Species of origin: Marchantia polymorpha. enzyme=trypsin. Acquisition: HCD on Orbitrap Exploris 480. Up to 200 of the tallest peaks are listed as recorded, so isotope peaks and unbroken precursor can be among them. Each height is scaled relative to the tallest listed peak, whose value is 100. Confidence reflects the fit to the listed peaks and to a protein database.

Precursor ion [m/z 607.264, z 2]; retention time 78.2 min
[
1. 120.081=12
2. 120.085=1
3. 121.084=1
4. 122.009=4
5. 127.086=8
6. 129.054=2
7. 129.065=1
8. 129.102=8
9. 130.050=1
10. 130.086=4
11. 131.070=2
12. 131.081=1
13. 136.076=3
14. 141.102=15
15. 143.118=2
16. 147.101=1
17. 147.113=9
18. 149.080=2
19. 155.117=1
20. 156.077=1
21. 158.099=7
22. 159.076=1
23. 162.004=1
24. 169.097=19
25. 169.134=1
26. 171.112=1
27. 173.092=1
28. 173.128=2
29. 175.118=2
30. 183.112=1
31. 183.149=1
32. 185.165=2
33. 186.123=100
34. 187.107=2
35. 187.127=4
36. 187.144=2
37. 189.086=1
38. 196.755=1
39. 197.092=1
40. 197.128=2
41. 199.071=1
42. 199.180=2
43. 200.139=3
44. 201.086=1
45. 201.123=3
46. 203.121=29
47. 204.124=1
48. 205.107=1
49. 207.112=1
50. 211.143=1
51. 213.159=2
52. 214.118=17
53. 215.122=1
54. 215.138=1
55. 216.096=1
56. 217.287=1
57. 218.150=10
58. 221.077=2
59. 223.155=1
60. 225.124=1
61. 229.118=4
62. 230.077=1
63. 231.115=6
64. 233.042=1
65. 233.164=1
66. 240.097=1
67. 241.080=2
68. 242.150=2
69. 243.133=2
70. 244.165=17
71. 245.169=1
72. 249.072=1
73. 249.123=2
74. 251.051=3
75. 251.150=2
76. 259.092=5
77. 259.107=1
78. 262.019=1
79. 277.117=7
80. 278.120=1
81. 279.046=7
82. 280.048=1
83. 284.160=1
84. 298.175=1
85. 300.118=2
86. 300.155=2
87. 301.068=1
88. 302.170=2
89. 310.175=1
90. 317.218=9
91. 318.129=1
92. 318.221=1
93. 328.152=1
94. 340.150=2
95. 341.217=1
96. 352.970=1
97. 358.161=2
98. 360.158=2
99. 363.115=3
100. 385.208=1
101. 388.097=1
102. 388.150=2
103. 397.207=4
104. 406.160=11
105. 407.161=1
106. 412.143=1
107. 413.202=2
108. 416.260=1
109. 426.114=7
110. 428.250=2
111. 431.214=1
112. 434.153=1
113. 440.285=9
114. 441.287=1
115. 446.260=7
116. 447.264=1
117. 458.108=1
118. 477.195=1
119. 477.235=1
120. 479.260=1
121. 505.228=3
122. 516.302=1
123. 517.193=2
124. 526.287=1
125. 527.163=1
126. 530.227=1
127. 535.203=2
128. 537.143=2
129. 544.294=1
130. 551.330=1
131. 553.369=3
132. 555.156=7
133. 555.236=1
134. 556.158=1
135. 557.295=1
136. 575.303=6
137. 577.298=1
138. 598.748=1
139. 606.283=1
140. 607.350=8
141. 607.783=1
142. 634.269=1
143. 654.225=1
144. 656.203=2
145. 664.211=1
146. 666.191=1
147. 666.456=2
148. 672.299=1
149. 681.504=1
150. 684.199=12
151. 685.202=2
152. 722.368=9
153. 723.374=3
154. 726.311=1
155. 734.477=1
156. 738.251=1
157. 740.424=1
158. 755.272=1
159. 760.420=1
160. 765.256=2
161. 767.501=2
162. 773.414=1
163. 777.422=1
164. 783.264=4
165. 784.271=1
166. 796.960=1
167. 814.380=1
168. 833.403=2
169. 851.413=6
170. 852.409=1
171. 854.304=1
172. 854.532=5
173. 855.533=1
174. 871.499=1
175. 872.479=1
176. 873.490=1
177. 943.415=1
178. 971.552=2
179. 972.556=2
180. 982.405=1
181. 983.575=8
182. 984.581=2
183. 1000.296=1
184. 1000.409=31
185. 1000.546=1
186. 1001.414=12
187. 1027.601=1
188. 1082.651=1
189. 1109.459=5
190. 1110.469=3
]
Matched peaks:
y1 +K: 147.113
y2 +A: 218.150
y3 +V: 317.218
y4 +E: 446.260
y5 +E: 575.303
y6 +F: 722.368
y7 +E: 851.413
y8 +C(mmts): 1000.409
b2 +NV: 214.118
b3 +C(mmts): 363.115
y1-H2O: 129.102
y1-NH3: 130.086
y2-H2O: 200.139
y2-NH3: 201.123
y4-H2O: 428.250
y5-H2O: 557.295
y7-H2O: 833.403
y8-H2O: 982.405
b2-NH3: 197.092
a2: 186.123
precursor-NH3++: 598.748
internal VA-CO: 143.118
internal VA: 171.112
internal VC(mmts)-CO: 221.077
internal EV: 229.118
internal EE-H2O: 241.080
internal VC(mmts): 249.072
internal EF-CO: 249.123
internal C(mmts)E-CO: 251.051
internal EE: 259.092
internal EF-H2O: 259.107
internal EF: 277.117
internal C(mmts)E: 279.046
internal EVA: 300.155
internal EEV-H2O: 340.150
internal EEV: 358.161
internal EFE-H2O: 388.150
internal EFE: 406.160
internal C(mmts)EF: 426.114
internal FEEV: 505.228
internal EFEE: 535.203
internal C(mmts)EFE: 555.156
immonium F: 120.081
immonium F iso1: 121.084
a2 iso1: 187.127
b2 iso1: 215.122
internal EF iso1: 278.120
internal C(mmts)E iso1: 280.048
y3 iso1: 318.221
internal EFE iso1: 407.161
y4 iso1: 447.264
internal C(mmts)EFE iso1: 556.158
y6 iso1: 723.374
y7 iso1: 852.409
y8 iso1: 1001.414
Proposed peptide: NVC(mmts)EFEEVAK
Reliability: 99%
Alternative assignments: none close
Molecular formula: C51H80N12O18S2
Calculated mass: 1212.5155 Da
Bonds covered: 8 of 9
Protein's organism: Marchantia polymorpha
Measured neutral mass: 1212.513 Da
Cleavage: one end was not made by the enzyme
Order taken from the database: N1-V2